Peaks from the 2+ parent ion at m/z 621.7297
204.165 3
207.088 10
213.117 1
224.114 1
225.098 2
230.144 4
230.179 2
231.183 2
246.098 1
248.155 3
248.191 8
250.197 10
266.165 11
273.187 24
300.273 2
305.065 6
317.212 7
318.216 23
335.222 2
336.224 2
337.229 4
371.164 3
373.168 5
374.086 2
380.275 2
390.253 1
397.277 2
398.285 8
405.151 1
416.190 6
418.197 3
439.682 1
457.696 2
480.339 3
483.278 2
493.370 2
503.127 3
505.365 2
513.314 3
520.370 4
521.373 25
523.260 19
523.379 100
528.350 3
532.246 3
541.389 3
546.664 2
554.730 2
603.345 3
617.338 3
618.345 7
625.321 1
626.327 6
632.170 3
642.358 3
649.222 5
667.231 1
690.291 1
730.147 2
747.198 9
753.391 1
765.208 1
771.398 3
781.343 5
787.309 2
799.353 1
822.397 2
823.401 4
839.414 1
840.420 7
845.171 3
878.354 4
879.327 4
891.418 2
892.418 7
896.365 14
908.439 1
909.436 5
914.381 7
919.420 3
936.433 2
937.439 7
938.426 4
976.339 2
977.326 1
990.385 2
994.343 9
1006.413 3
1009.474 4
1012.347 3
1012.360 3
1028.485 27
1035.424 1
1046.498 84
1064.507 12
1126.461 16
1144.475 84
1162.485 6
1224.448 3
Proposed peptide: HS(+79.97)S(+79.97)EEDK(+4.03)DK(+4.03)
Confidence: good
PTMs: phosphorylation on S2, phosphorylation on S3, a SILAC label on K7 and a SILAC label on K9; Calculated monoisotopic mass: 1241.4454 Da; Share of listed intensity explained: 13%; Bonds covered: 7 of 8; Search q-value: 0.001; Order not fixed by the main ion series: H1-S2
Peak labels: y2+ +DK(+4.03) 266.165; y3+ +K(+4.03) 398.285; y4+ +D 513.314; y5+ +E 642.358; y6+ +E 771.398; b2+ +HS(+79.97) 305.065; b5+ +S(+79.97)EE 730.147; b6+ +D 845.171; b8++ +K(+4.03)D 546.664; y2-H2O+ 248.155; y3-H2O+ 380.275; y5-NH3+ 625.321; y6-H2O+ 753.391; y7-H3PO4+ 840.420; b2-H3PO4+ 207.088; b3-H3PO4+ 374.086; b4-H3PO4+ 503.127; b5-H3PO4+ 632.170; b6-H3PO4+ 747.198; b7-H3PO4+ 879.327; b8-H3PO4+ 994.343

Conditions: Organism(s): Homo sapiens. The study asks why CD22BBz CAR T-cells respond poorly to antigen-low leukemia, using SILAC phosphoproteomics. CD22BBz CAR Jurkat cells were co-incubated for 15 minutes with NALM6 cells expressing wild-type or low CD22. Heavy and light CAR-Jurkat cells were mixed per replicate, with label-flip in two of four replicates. Cleavage enzyme: trypsin. The instrument used was Q Exactive HF-X. Multiply charged fragments may be listed at their singly charged m/z, since the data were charge-deconvoluted.